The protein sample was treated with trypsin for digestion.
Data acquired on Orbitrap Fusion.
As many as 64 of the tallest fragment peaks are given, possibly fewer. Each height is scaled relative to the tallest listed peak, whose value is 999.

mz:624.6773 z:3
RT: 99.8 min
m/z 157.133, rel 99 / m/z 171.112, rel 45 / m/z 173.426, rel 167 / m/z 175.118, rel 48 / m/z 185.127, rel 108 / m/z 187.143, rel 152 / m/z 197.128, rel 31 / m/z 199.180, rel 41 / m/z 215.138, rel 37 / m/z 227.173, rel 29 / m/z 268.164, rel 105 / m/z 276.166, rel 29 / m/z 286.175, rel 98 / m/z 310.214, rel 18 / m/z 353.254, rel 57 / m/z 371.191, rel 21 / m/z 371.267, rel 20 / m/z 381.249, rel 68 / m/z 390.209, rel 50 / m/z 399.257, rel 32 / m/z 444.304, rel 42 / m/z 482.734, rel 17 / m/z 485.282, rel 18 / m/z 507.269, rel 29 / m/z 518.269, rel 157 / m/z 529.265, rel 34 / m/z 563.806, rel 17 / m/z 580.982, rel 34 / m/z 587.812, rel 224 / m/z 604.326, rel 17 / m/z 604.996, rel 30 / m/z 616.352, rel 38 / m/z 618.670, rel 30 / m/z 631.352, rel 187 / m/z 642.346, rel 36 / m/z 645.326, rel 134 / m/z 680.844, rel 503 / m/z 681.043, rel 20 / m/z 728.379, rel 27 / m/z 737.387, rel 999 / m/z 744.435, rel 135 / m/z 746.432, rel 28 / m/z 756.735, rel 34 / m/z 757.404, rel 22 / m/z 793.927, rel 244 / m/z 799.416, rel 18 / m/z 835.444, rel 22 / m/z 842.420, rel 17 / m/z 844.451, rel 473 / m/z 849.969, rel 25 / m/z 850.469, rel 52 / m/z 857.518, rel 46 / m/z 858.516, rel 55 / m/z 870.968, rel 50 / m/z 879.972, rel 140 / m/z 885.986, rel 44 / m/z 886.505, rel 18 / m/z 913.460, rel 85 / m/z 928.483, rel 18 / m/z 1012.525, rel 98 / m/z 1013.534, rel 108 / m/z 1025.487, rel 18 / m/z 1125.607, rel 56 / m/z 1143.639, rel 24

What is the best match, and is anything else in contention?
LATIIADTQTVEGDLRR
Assignment confidence: near certain

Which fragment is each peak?
y13++ = 737.387 | y12++ = 680.844 | y14++ = 793.927 | y10++ = 587.812 | int. TI-CO = 187.143 | y16++ = 879.972 | y11++ = 645.326 | b2 = 185.127 | b3-H2O = 268.164 | a2 = 157.133 | b3 = 286.175 | b4-H2O = 381.249 | y16-H2O++ = 870.968 | y1 = 175.118 | y3 = 444.304 | int. II-CO = 199.180 | y5 = 616.352 | int. TI = 215.138 | b4 = 399.257 | int. TI-H2O = 197.128 | precursor-H2O+++ = 618.670 | int. II = 227.173 | y15-H2O++ = 835.444 | a4 = 371.267 | y8-NH3 = 928.483
Probable second peptide in the scan: VAAELKDGEVLLLQNTR [z=3] - b2 = 171.112 | y2 = 276.166 | b4 = 371.191 | y3 = 390.209 | y4 = 518.269 | y5 = 631.352 | y6 = 744.435 | y7 = 857.518 | b9 = 913.460 | b10 = 1012.525 | b11 = 1125.607